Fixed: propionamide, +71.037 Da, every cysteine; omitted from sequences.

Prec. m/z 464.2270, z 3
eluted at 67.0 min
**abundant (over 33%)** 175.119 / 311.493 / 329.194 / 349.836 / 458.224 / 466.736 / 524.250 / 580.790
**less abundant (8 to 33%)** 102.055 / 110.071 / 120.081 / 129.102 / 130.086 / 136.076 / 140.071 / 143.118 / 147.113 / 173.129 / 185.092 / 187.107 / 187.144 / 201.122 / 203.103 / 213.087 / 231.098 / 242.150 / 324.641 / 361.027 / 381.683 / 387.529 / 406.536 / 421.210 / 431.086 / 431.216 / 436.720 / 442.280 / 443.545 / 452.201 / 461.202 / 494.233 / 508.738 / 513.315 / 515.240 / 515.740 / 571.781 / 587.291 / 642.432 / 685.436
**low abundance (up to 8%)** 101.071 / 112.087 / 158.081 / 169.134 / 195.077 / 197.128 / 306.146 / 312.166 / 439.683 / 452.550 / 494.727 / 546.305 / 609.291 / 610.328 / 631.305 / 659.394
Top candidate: not identified
Neutral mass: 1389.659 Da

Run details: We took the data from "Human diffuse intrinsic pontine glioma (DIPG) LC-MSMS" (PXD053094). In terms of species, the sample is from Homo sapiens. The protein sample was treated with trypsin for digestion. Spectra were recorded on Q Exactive HF using HCD fragmentation.